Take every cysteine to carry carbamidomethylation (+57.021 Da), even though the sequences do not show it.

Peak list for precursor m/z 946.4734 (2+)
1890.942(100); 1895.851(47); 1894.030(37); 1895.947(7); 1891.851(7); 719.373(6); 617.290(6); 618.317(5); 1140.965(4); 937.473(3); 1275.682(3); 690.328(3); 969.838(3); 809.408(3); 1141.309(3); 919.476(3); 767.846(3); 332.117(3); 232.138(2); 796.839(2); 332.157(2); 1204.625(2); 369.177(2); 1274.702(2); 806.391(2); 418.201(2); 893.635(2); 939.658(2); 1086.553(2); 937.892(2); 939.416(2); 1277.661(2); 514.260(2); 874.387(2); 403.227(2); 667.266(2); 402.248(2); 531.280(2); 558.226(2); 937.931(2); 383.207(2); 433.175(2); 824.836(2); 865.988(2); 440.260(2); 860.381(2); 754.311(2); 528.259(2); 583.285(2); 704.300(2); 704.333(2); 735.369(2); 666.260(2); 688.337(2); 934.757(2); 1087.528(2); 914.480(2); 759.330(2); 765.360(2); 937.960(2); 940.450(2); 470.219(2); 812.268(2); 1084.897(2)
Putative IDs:
- IAVDM[Oxidation]AAEGVISTSEAVGR: fairly confident
Modifications: oxidation on M5 | Formula: C78H134N22O30S | Precursor error: -1.8 ppm | Intensity explained: 14% | Bond coverage: 10 of 18 | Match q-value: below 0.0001 | Measured neutral mass: 1890.932 Da
Explained peaks: y2 +GR 232.138, y4 +AV 402.248, y5 +E 531.280, y6 +S 618.317, y7 +T 719.373, y8 +S 806.391, y9 +I 919.476, y12 +EGV 1204.625, b6 617.290, b7 +A 688.337, b9 +EG 874.387, b11 +VI 1086.553, y5-NH3 514.260, b5-H2O 528.259, p-H2O²⁺ 937.473, p-NH3²⁺ 937.960

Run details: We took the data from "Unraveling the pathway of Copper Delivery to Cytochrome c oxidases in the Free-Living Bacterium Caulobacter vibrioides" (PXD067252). The sample material stems from Caulobacter vibrioides NA1000. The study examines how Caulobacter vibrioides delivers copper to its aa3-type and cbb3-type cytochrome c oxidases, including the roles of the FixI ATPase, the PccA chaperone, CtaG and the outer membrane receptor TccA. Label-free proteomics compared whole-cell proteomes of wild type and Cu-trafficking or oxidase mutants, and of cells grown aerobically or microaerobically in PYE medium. Sample conditions: strain: NA1000; material: whole cells. The peptides result from digestion with trypsin. The instrument in this experiment was timsTOF Pro.